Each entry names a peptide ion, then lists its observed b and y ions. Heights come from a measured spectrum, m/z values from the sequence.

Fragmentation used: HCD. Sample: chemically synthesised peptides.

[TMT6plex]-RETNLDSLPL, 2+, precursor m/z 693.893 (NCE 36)
132.102=10 y1
229.155=1000 y2
342.239=20 y3
386.271=20 b1
422.248=30 b5²⁺
479.761=560 b6²⁺
523.277=480 b7²⁺
579.819=200 b8²⁺
616.362=20 b3
628.346=40 b9²⁺
657.382=10 y6
730.405=10 b4
958.516=170 b6
1045.548=180 b7
1158.632=160 b8

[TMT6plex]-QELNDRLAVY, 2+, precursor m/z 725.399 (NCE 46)
182.081=100 y1
281.150=50 y2
358.229=560 b1
487.271=1000 b2
493.267=170 b6²⁺
549.809=20 b7²⁺
585.327=20 b8²⁺
600.355=400 b3
621.372=330 y5
714.398=310 b4
736.399=40 y6
829.425=460 b5
850.442=30 y7
963.526=60 y8
985.526=40 b6
1092.568=30 y9

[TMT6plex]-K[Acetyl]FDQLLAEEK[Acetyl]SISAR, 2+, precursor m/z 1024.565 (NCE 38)
175.119=450 y1
246.156=90 y2
333.188=140 y3
400.276=960 b1
446.272=90 y4
533.304=150 y5
544.321=30 b7²⁺
547.344=180 b2
662.371=1000 b3
703.410=290 y6
790.430=480 b4
832.452=260 y7
903.514=390 b5
961.495=110 y8
1016.598=460 b6
1032.532=260 y9
1087.635=170 b7
1145.616=180 y10
1216.677=160 b8
1258.700=110 y11
1345.720=110 b9
1386.759=230 y12
1501.786=50 y13
1515.826=20 b10
1648.854=100 y14
1874.011=30 b14

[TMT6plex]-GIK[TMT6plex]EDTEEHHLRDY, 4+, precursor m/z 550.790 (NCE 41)
182.081=120 y1
287.192=50 b1
297.108=20 y2
352.180=390 y5²⁺
379.270=120 b3²⁺
400.276=60 b2
420.709=190 y6²⁺
443.792=130 b4²⁺
453.209=190 y3
499.936=60 b9³⁺
501.305=1000 b5²⁺
545.623=30 b10³⁺
551.829=260 b6²⁺
566.293=600 y4
600.276=30 y9²⁺
616.350=730 b7²⁺
680.872=610 b8²⁺
703.352=690 y5
749.401=130 b9²⁺
840.411=110 y6
969.454=50 y7
1360.736=30 b8

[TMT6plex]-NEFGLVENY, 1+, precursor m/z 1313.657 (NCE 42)
182.081=10 y1
344.213=690 b1
473.256=1000 b2
620.324=560 b3
677.346=970 b4
790.430=170 b5
889.498=20 b6

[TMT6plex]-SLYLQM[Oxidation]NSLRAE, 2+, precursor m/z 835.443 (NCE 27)
219.098=70 y2
317.202=740 b1
375.199=230 y3
430.286=910 b2
488.283=130 y4
575.315=190 y5
593.350=1000 b3
689.358=250 y6
706.434=790 b4
726.398=770 b10²⁺
761.916=750 b11²⁺
964.452=260 y8
981.528=100 b6
1077.536=260 y9
1095.571=90 b7
1182.603=80 b8
1240.599=270 y10
1295.687=90 b9
1451.788=240 b10

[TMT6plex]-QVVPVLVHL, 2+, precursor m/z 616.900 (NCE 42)
269.161=530 y2
358.229=290 b1
368.229=30 y3
457.297=630 b2
556.366=1000 b3
653.418=60 b4
752.487=420 b5
865.571=200 b6
964.639=40 b7

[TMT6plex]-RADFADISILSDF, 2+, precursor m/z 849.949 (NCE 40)
166.086=120 y1
281.113=60 y2
368.145=10 y3
386.271=30 b1
453.238=1000 b6²⁺
457.308=10 b2
509.780=140 b7²⁺
553.296=310 b8²⁺
572.335=150 b3
609.838=20 b9²⁺
719.404=20 b4
790.441=30 b5
905.468=380 b6
1018.552=40 b7
1105.584=160 b8
1218.668=30 b9

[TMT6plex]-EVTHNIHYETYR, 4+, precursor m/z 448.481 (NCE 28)
175.119=170 y1
338.182=106 y2
348.698=170 b4²⁺
354.196=213 b7³⁺
359.213=277 b1
366.172=213 y5²⁺
405.719=1000 b5²⁺
408.551=85 b8³⁺
411.532=255 y9³⁺
434.701=255 y6²⁺
439.230=809 y3
445.214=85 y10³⁺
451.565=234 b9³⁺
458.281=468 b2
462.261=511 b6²⁺
530.790=660 b7²⁺
548.265=277 y8²⁺
559.329=383 b3
568.273=766 y4
616.794=362 y9²⁺
667.318=64 y10²⁺
731.336=468 y5
810.431=85 b5
868.395=128 y6
923.515=255 b6
981.479=43 y7

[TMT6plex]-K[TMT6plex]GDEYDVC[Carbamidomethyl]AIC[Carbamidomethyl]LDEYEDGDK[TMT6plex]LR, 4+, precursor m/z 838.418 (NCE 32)
175.119=120 y1
322.728=20 b2²⁺
323.234=350 y3²⁺
380.242=420 b3²⁺
380.748=130 y4²⁺
409.258=680 y5²⁺
444.763=150 b4²⁺
466.772=100 y6²⁺
526.295=100 b5²⁺
531.293=40 y7²⁺
583.808=1000 b6²⁺
587.428=20 b1
612.825=160 y8²⁺
633.343=330 b7²⁺
645.461=60 y3
677.346=410 y9²⁺
695.998=20 y15³⁺
713.358=390 b8²⁺
734.859=160 y10²⁺
748.876=560 b9²⁺
791.402=210 y11²⁺
805.418=370 b10²⁺
817.509=140 y5
871.417=380 y12²⁺
885.434=140 b11²⁺
927.959=220 y13²⁺
932.536=60 y6
941.976=40 b12²⁺
963.477=240 y14²⁺
999.489=220 b13²⁺
1043.493=230 y15²⁺
1059.517=90 b21³⁺
1061.579=60 y7
1064.011=100 b14²⁺
1093.027=230 y16²⁺
1145.542=20 b15²⁺
1150.540=70 y17²⁺
1166.609=90 b6
1210.063=20 b16²⁺
1224.642=40 y8
1232.072=40 y18²⁺
1265.678=50 b7
1267.577=120 b17²⁺
1296.593=90 y19²⁺
1468.712=50 y10
1496.746=40 b9
1581.796=20 y11
1609.830=30 b10
1741.826=30 y12

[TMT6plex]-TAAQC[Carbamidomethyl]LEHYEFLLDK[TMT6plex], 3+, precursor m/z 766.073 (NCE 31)
331.218=40 b1
376.276=460 y1
473.292=50 b3
491.303=410 y2
570.787=970 b8²⁺
601.351=120 b4
604.387=590 y3
647.356=250 y8²⁺
652.319=530 b9²⁺
716.840=1000 b10²⁺
717.471=370 y4
761.381=150 b5
790.374=770 b11²⁺
846.916=390 b12²⁺
864.539=440 y5
874.465=140 b6
903.458=130 b13²⁺
960.972=170 b14²⁺
983.501=20 y14²⁺
993.582=480 y6
1003.508=560 b7
1140.567=60 b8
1156.645=350 y7
1293.704=70 y8

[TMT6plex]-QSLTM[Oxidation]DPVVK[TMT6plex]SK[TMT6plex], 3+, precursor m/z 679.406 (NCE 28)
358.229=33 b1
460.321=33 y4²⁺
463.308=33 y2
558.381=1000 y6²⁺
839.994=16 y11²⁺
921.455=131 b6